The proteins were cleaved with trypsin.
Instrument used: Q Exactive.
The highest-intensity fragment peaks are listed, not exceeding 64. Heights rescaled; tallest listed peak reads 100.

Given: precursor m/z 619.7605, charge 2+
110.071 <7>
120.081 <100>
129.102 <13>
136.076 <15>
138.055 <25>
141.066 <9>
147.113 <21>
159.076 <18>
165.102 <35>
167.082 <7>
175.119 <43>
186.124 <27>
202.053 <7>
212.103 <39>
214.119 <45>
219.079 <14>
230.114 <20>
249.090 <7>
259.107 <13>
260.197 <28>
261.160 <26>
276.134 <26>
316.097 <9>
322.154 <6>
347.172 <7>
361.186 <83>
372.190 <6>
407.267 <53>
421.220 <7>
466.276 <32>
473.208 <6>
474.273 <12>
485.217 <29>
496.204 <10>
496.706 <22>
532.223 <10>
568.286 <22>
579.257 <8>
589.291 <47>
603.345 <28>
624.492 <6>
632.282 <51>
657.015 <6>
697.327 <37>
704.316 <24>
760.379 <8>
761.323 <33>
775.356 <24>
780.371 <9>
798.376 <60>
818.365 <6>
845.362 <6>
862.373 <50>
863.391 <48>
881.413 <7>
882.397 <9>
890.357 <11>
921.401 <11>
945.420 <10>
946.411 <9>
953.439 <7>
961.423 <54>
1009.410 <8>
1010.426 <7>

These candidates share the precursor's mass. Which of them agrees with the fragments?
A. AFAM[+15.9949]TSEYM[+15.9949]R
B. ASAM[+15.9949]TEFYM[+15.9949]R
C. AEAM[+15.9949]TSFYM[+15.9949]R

Selected: B, ASAM[+15.9949]TEFYM[+15.9949]R.

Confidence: 99%
Assignments: 120.081 (immonium F) | 136.076 (immonium Y) | 141.066 (b2-H2O) | 159.076 (b2) | 175.119 (y1) | 212.103 (b3-H2O) | 230.114 (b3) | 322.154 (y2) | 421.220 (y3-CH4SO) | 485.217 (y3) | 496.204 (y7-H2O²⁺) | 568.286 (y4-CH4SO) | 632.282 (y4) | 697.327 (y5-CH4SO) | 761.323 (y5) | 798.376 (y6-CH4SO) | 862.373 (y6) | 1009.410 (y7)